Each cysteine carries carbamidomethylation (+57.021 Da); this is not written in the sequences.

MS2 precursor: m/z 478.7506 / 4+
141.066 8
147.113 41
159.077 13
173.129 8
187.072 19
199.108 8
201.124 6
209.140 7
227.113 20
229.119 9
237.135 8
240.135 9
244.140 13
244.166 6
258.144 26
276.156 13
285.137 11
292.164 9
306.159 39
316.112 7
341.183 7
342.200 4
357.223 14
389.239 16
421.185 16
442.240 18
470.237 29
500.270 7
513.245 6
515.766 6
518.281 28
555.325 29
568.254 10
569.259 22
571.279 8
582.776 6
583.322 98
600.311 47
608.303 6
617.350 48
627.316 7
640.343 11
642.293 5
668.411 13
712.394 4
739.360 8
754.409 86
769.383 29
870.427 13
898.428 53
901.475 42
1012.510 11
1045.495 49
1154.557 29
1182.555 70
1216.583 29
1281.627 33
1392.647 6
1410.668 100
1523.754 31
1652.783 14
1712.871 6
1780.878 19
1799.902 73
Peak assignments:
ion	m/z
y1	147.11
internal GE-CO	159.08
a2	173.13
internal GE	187.07
b2	201.12
internal HV-CO	209.14
internal VE	229.12
internal HV	237.14
internal SR	244.14
y2-H2O	258.14
y2	276.16
internal FH	285.14
b5²⁺	292.16
internal GEE	316.11
internal VEL	342.20
b3	357.22
y3	389.24
y7-H2O²⁺	442.24
internal SRPE	470.24
y4-H2O	500.27
internal EFHV	513.25
y8²⁺	515.77
y4	518.28
a5	555.33
b10-NH3²⁺	571.28
b5	583.32
y15³⁺	600.31
y5	617.35
y6	754.41
y13-H2O²⁺	769.38
y7	901.48
y8-H2O	1012.51
y10	1216.58
b13	1523.75
y15-H2O	1780.88
Match: LSRPEIGEEFHVELEK (99%)
Elemental formula: C85H134N22O28 | Calculated monoisotopic mass: 1910.9738 Da | Intensity explained: 55% | Backbone bonds with an ion: 13 of 15 | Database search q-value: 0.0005 | Species: Sordaria macrospora | Precursor neutral mass: 1910.973 Da

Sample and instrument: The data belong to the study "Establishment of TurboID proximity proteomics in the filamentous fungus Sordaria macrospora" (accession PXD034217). The analysed material came from Sordaria macrospora. Mycelium ground in liquid nitrogen, lysed, SDS-denatured; biotinylated proteins enriched on Strep-Tactin Sepharose, short SDS-PAGE, in-gel trypsin digest, C18 StageTips; nanoLC C18 50 cm, Q Exactive HF, HCD, label-free quantification (MaxQuant). The sample: material: mycelium; medium: Sordaria Westergaard's medium with 50 nM biotin and 40 mg/L arginine; time: 4 days growth; treatment: biotin boost 10 µM, 30 min; extract: biotin affinity purification (Strep-Tactin). Proteins were cut into peptides with trypsin. The instrument in this experiment was Q Exactive HF. The software merged each recognised isotope cluster into one peak at charge 1.